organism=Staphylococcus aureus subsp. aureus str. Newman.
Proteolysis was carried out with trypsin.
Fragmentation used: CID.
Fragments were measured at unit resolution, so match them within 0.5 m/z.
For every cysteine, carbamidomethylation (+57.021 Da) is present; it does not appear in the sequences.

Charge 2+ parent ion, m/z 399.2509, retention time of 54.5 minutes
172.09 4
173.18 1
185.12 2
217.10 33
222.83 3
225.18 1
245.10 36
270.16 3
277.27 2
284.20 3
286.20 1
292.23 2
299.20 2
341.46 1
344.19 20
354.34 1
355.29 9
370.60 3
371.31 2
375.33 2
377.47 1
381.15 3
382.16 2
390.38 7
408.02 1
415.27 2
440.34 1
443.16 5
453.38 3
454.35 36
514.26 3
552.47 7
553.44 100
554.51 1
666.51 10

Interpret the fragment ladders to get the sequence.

Since the precursor at m/z 399.2509 has charge 2+, its neutral mass is 796.487 Da.

Reading from the C-terminal end, the y series starts at water plus a proton (19.018):
y2 284.20: +265.18 = possibly H + K/Q (order not shown)
y3 355.29: +71.09 = A
y4 454.35: +99.06 = V
y5 553.44: +99.09 = V
y6 666.51: +113.07 = L/I
MH+ - last y ion: 130.98 = M

b series read N-terminus first; origin at a proton (1.007):
b2 245.10: +244.09 = possibly D + E, or F + P, or L/I + M, or M(+15.99) + P (order not shown)
b3 344.19: +99.09 = V
b4 443.16: +98.97 = V
b5 514.26: +71.10 = A
MH+ less water exceeds the last b ion by 265.22, corresponding to possibly H + K/Q (order not shown)

What the steps support is MLVVA[265.18]; they leave the rest open. Mass does not tell L from I, so L stands for either.

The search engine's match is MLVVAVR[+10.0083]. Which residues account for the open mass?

Gap 265.18 -> VR[+10.0083] (265.178)
Whole peptide: calculated 796.487 Da, measured 796.487.

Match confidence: firm, 99%
Annotated peaks: 284.20 (y2) | 355.29 (y3) | 454.35 (y4) | 553.44 (y5) | 277.27 (y5^2+) | 666.51 (y6) | 245.10 (b2) | 344.19 (b3) | 443.16 (b4) | 514.26 (b5) | 217.10 (a2) | 390.38 (prec-18^2+) | 554.51 (y5 13C)